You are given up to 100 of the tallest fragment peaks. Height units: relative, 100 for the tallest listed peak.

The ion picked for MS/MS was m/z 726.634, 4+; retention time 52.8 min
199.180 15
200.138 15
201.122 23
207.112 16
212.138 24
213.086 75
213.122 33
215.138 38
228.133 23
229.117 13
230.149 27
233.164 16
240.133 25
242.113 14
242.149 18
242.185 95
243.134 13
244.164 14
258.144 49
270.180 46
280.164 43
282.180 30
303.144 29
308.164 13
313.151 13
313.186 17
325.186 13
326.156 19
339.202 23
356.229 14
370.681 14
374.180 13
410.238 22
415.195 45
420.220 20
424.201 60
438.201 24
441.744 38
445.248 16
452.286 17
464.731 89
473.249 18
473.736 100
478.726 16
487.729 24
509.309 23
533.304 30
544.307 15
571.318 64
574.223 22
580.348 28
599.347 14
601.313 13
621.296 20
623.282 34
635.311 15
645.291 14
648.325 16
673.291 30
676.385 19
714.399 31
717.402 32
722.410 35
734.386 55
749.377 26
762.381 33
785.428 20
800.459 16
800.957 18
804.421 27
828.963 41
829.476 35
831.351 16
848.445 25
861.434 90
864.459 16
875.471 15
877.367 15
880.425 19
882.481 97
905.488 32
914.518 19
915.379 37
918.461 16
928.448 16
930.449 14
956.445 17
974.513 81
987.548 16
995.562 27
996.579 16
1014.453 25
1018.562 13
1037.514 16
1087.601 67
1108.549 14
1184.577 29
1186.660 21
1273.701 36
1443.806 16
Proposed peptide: [Carbamidomethyl]-VTPGSTC[Carbamidomethyl]AVFGLGGVGLSVIIGC[Carbamidomethyl]KAAGAAR (unlikely)
Precursor neutral mass: 2902.507 Da
Labelled peaks: 445.25 [y5], 804.42 [y8], 861.43 [y9], 974.51 [y10], 1087.60 [y11], 544.31 [y11(2+)], 1186.66 [y12], 1273.70 [y13], 1443.81 [y15], 722.41 [y15(2+)], 800.46 [y17(2+)], 828.96 [y18(2+)], 987.55 [y21(2+)], 258.14 [b2], 831.35 [b8], 930.45 [b9], 905.49 [y20-17(2+)], 240.13 [b2-18], 230.15 [a2], 228.13 [GLG internal], 242.11 [PGS internal], 270.18 [VGL internal], 574.22 [PGSTC[Carbamidomethyl]A internal], 800.96 [y17(2+) isotope]

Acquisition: The sample: genotype: wild type. Protease used: trypsin. Dissociation method: HCD.